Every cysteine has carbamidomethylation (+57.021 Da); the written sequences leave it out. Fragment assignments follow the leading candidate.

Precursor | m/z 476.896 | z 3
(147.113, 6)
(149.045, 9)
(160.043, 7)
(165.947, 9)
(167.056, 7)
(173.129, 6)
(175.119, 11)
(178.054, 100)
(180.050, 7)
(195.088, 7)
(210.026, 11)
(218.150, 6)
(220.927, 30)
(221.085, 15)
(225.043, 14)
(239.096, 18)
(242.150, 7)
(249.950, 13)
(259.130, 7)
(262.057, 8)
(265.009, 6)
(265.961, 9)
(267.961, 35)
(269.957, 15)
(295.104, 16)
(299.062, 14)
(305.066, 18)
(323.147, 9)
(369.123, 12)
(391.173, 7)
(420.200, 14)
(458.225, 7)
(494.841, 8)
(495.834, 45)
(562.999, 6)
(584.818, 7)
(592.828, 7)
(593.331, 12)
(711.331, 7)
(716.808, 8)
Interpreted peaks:
mz,ion
195.088,b2 +GH
323.147,b3 +Q
420.200,b4 +P
259.130,b5^2 +P
Hits:
1) GHQPPPEMAGHSLA (outside chance, 35%)
Precursor neutral mass: 1427.666 Da

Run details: Sample from Mus musculus. Conditions of this sample: material: cerebrospinal fluid. Enzyme: trypsin. MS2 spectra: HCD, acquired on Q Exactive HF.